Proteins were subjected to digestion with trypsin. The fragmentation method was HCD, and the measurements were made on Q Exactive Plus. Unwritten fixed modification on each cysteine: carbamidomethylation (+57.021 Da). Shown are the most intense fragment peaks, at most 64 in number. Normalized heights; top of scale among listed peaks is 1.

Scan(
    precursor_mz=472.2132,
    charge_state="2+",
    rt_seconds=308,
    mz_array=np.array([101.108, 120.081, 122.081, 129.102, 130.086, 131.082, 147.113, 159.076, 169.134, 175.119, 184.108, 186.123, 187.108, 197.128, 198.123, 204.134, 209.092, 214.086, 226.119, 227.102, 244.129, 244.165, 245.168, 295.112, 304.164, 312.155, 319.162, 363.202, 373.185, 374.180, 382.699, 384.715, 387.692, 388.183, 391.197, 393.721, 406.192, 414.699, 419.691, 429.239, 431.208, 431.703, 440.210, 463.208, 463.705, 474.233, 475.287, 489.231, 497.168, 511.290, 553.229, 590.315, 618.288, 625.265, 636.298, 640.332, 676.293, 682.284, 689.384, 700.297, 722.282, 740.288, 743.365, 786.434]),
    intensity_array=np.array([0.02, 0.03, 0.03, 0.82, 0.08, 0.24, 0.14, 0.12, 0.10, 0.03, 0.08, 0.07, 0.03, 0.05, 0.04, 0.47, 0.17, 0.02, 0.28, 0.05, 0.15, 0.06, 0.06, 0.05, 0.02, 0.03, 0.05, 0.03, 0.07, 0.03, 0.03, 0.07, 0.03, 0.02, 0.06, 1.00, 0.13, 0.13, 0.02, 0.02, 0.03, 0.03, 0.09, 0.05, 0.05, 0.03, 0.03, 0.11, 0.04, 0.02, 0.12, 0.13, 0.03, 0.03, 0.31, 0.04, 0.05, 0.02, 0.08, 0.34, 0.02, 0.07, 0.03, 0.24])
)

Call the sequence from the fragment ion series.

Converting the precursor at m/z 472.2132 (2+) to neutral mass gives 942.412 Da.

y ions: C-terminus first, starting mass water plus a proton (19.018):
y1 147.113: +128.095 = K
y2 204.134: +57.021 = G
y3 319.162: +115.028 = D
y4 406.192: +87.030 = S
y5 553.229: +147.037 = M(+15.99)
y6 700.297: +147.068 = F
Delta (MH+ - last y): 243.12 = possibly D + K, or R + S (order not shown)

b ladder (N-terminus first), start = proton (1.007):
b2 244.129: +243.122 = possibly D + K, or R + S (order not shown)
b3 391.197: +147.068 = F
b5 625.265: +234.068 = possibly M(+15.99) + S (order not shown)
b6 740.288: +115.023 = D
Remaining mass between the last b ion and MH+ - H2O: 185.12 = possibly G + K (order not shown)

So far the sequence reads {243.122}FM[+15.9949]SDGK, with masses in place of the unread parts.

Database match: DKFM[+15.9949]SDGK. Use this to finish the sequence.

- DK: calculated 243.122, observed 243.122
The peptide's calculated mass is 942.412 Da.

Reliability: confident
Ion assignments: imm K at 101.108, imm F at 120.081, y1-18 at 129.102, y1-17 at 130.086, y1 at 147.113, y2-18 at 186.123, y2-17 at 187.108, y2 at 204.134, b2-18 at 226.119, b2-17 at 227.102, b2 at 244.129, y3 at 319.162, a3 at 363.202, b3-18 at 373.185, y7-64^2 at 382.699, y4-18 at 388.183, b3 at 391.197, y4 at 406.192, y7^2 at 414.699, parent-18^2 at 463.208, parent-17^2 at 463.705, b4-64 at 474.233, y5-64 at 489.231, int. FM[+15.9949]SD at 497.168, y5 at 553.229, b5 at 625.265, y6-64 at 636.298, b6-64 at 676.293, y6-18 at 682.284, y6 at 700.297, b6-18 at 722.282, b6 at 740.288